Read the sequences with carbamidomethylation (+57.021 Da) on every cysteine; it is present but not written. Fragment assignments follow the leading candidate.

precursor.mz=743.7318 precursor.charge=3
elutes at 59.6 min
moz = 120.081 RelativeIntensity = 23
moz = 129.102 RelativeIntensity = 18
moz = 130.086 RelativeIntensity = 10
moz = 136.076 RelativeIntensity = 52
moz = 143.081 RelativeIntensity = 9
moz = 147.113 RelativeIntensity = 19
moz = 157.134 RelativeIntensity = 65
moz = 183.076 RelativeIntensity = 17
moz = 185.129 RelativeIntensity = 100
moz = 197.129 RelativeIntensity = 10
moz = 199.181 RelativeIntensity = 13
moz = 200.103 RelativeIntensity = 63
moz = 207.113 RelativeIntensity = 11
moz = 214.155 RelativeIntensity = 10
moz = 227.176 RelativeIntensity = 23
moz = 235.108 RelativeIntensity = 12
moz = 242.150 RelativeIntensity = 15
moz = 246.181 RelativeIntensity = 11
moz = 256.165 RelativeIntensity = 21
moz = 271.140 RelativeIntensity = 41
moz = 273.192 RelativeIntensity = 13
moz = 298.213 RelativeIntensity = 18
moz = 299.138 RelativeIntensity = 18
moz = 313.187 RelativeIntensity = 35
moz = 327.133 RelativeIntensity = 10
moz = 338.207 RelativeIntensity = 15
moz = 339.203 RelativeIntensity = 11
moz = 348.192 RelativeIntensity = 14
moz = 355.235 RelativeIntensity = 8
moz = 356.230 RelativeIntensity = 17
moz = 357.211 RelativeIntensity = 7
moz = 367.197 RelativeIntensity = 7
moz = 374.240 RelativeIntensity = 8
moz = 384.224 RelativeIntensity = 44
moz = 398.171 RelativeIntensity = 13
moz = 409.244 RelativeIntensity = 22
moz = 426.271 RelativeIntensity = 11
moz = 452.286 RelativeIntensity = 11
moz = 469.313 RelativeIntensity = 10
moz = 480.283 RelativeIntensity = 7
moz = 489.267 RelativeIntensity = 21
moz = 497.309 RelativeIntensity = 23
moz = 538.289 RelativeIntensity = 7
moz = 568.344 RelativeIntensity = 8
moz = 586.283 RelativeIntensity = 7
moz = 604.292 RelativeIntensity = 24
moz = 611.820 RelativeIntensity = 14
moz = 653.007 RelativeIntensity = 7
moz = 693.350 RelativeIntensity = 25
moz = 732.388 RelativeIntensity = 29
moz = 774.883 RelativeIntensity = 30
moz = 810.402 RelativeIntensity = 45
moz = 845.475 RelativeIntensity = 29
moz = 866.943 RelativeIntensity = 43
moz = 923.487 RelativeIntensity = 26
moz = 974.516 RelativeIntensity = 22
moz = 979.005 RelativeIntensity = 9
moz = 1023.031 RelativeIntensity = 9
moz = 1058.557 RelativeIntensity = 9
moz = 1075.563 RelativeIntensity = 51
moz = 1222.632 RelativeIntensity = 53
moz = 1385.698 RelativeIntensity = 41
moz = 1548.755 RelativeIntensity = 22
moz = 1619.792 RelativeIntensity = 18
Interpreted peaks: 147.113 -> y1 +K; 246.181 -> y2 +V; 374.240 -> y3 +Q; 489.267 -> y4 +D; 604.292 -> y5 +D; 732.388 -> y6 +K; 845.475 -> y7 +L; 974.516 -> y8 +E; 1075.563 -> y9 +T; 538.289 -> y9++; 1222.632 -> y10 +F; 611.820 -> y10++; 1385.698 -> y11 +Y; 693.350 -> y11++; 1548.755 -> y12 +Y; 774.883 -> y12++; 1619.792 -> y13 +A; 810.402 -> y13++; 866.943 -> y14++ +L; 923.487 -> y15++ +L; 1023.031 -> y17++ +AQ; 1058.557 -> y18++ +A; 185.129 -> b2 +IA; 256.165 -> b3 +A; 384.224 -> b4 +Q; 497.309 -> b5 +L; 129.102 -> y1-H2O; 130.086 -> y1-NH3; 356.230 -> y3-H2O; 357.211 -> y3-NH3; 586.283 -> y5-H2O; 979.005 -> y16-NH3++; 367.197 -> b4-NH3; 480.283 -> b5-NH3; 157.134 -> a2; 469.313 -> a5; 143.081 -> int. AA; 199.181 -> int. LL-CO; 200.103 -> int. AQ; 207.113 -> int. AY-CO; 214.155 -> int. QL-CO; 227.176 -> int. LL; 235.108 -> int. AY; 242.150 -> int. QL; 271.140 -> int. AAQ; 298.213 -> int. LLA; 299.138 -> int. YY-CO; 313.187 -> int. AQL; 327.133 -> int. YY; 348.192 -> int. LAY; 355.235 -> int. QLL; 398.171 -> int. AYY; 426.271 -> int. AQLL; 120.081 -> immonium F; 136.076 -> immonium Y
Possible sequences:
- IAAQLLAYYFTELKDDQVK - 99%
Theoretical neutral mass: 2228.1729 Da
Precursor mass error: +0.3 ppm
Matched intensity: 92%
Bond coverage: 18 of 18
Taxon: Homo sapiens
Measured neutral mass: 2228.174 Da
Residues whose order the peaks leave open: none

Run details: Taxonomy: Homo sapiens. Digestion was done with trypsin. The fragments were produced by HCD.